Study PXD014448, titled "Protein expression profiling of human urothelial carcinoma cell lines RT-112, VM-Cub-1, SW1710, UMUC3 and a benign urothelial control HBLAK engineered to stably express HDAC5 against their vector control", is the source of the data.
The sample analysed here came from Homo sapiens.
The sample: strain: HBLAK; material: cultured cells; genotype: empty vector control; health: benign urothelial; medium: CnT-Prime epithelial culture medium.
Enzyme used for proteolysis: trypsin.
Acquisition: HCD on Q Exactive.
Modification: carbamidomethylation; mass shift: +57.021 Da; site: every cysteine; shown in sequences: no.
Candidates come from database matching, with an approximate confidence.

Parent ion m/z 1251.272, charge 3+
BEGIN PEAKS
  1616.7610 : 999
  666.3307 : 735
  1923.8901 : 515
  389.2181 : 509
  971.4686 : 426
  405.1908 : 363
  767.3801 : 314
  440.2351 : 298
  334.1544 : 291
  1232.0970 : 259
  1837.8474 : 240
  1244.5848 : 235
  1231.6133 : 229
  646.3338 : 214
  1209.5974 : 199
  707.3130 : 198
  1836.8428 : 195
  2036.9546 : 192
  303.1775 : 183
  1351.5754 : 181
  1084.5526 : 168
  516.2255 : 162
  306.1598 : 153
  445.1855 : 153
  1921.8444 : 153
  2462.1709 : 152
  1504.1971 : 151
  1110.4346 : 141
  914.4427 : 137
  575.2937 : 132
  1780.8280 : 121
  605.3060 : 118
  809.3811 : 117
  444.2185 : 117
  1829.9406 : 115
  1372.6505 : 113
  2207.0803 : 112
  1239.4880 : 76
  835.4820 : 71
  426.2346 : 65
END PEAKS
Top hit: LQFWAVTAEN(deam)EPSAGLLSGYPFQCLGFTPEHQR
Reliability: 60%
Next best: LQFWAVTAENEPSAGLLSGYPFQCLGFTPEHQR via the M+1 peak, probability 30%
Protein match: Lysosomal acid glucosylceramidase (GBA1, P04062)
Protein positions: 264-296
Organism: Homo sapiens
Precursor neutral mass: 3750.794 Da
Identified fragments for the first candidate: 303.1775 y2; 306.1598 internal-FW-CO; 334.1544 internal-FW; 389.2181 b3; 405.1908 internal-FWA; 426.2346 internal-PSAGL; 440.2351 y3; 575.2937 b4; 646.3338 b5; 666.3307 y5; 767.3801 y6; 914.4427 y7; 971.4686 y8; 1084.5526 y9; 1231.6133 y22^2; 1244.5848 y10; 1372.6505 y11; 1504.1971 y27^2; 1616.7610 y13; 1780.8280 b32-NH3^2; 1836.8428 y15; 1837.8474 y15 M+1; 1923.8901 y16; 2036.9546 y17; 2207.0803 y19; 2462.1709 y22